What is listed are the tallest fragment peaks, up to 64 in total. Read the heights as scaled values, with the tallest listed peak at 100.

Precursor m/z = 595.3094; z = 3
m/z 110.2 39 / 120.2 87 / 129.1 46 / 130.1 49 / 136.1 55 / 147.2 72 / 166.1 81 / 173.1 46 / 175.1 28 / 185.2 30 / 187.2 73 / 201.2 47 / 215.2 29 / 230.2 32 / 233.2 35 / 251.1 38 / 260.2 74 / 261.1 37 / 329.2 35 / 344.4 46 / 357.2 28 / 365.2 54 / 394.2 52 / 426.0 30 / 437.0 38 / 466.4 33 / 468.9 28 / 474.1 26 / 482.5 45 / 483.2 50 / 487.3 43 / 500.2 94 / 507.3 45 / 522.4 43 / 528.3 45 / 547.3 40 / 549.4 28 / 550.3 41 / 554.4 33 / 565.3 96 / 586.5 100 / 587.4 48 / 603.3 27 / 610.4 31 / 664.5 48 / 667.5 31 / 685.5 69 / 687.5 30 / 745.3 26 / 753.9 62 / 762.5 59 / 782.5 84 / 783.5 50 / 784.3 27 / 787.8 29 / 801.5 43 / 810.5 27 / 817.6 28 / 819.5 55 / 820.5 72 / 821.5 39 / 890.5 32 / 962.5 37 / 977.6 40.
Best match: [+27.9949]-HITGLHYNPITNTFK
Confidence: fair, 80%
Runners-up: HIT[+27.9949]GLHYNPITNTFK, speculative, 5%
Observed mass: 1782.906 Da
Ions assigned (best match):
Imm-H	110.2
Imm-F	120.2
y1-H2O	129.1
Imm-Y	136.1
y1	147.2
b1	166.1
a2	251.1
b6^2	344.4
b7^2	426.0
y12^3	468.9
b8-H2O^2 or b8-NH3^2	474.1
b8^2	483.2
y9^2	549.4
b5	550.3
y5	610.4
b6	687.5
y13^2	753.9
b14^2	819.5
y7	820.5
y7+i	821.5

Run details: The peptides result from digestion with trypsin. Peptides were fragmented with HCD and the spectra were recorded on Orbitrap Fusion. Fragment masses are of low resolution, good to about 0.5 m/z.